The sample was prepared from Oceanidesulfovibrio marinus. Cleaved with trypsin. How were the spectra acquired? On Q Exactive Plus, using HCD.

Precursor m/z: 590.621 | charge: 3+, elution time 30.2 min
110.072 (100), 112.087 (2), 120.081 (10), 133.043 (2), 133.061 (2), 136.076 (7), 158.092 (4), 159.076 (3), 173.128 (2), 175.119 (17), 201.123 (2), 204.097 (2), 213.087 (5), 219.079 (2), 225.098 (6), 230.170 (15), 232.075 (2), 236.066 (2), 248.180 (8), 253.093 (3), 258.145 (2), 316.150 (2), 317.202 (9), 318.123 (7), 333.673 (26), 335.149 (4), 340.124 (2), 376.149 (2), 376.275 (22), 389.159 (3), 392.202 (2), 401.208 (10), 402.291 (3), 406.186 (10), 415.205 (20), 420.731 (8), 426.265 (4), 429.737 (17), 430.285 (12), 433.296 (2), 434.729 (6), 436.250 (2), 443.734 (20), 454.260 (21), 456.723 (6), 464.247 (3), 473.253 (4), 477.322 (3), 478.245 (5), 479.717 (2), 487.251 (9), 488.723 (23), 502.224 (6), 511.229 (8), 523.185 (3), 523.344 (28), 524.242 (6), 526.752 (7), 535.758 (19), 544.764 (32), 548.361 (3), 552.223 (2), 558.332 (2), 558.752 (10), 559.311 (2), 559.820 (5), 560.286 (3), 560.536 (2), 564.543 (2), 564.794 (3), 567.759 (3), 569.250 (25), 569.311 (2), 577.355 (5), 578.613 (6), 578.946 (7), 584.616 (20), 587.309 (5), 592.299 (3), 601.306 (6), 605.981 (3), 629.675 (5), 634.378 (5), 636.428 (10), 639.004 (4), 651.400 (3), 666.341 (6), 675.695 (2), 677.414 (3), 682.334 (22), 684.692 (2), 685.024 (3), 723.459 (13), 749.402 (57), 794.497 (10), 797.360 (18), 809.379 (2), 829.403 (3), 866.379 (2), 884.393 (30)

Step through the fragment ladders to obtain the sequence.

At charge 3+, a precursor m/z of 590.621 gives a neutral mass of 1768.841 Da.

Here is the y series, read from the C-terminus and starting from water plus a proton (19.018):
y1 175.119: +156.101 = R
y2 335.149: +160.030 = C(+57.02)
y3 406.186: +71.037 = A
y4 569.250: +163.064 = Y
y5 682.334: +113.084 = L/I
y6 797.360: +115.026 = D
y7 884.393: +87.033 = S
From the last y ion up to MH+: 885.46 = a stretch of undetermined residues

In the b series, reading runs from the N-terminus and begins at a proton (1.007):
b1 317.202: +316.195 = S with the terminal +229.16
b2 430.285: +113.083 = L/I
b3 577.355: +147.070 = F
b4 634.378: +57.023 = G
b5 749.402: +115.024 = D

b 749.402 plus y 884.393 differs from the neutral mass plus two protons by 137.06 = H

We match the spectrum to [+229.1629]-SIFGDHSDIYAC[+57.0215]R, calculated mass 1768.841 Da. Caveat: nothing in these steps tells L from I.

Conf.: firm
What each peak is: y1 = 175.119 | y2 = 335.149 | y3 = 406.186 | y4 = 569.250 | y5 = 682.334 | y6 = 797.360 | y7 = 884.393 | y8 2+ = 511.229 | b1 = 317.202 | b2 = 430.285 | b3 = 577.355 | b4 = 634.378 | b5 = 749.402 | b6 2+ = 443.734 | b7 2+ = 487.251 | b8 2+ = 544.764 | b9 2+ = 601.306 | y1-NH3 = 158.092 | y2-NH3 = 318.123 | y3-NH3 = 389.159 | y4-NH3 = 552.223 | y7-H2O = 866.379 | y8-H2O 2+ = 502.224 | b6-H2O 2+ = 434.729 | b7-H2O 2+ = 478.245 | b8-H2O 2+ = 535.758 | b9-H2O 2+ = 592.299 | a2 = 402.291 | precursor-H2O 3+ = 584.616 | HS internal = 225.098 | AC[+57.0215] internal = 232.075 | DH internal = 253.093 | SDI internal = 316.150 | DHS internal = 340.124 | Imm-H = 110.072 | Imm-R-NH3 = 112.087 | Imm-F = 120.081 | Imm-C(cam) = 133.043 | Imm-Y = 136.076 | whole tag = 230.170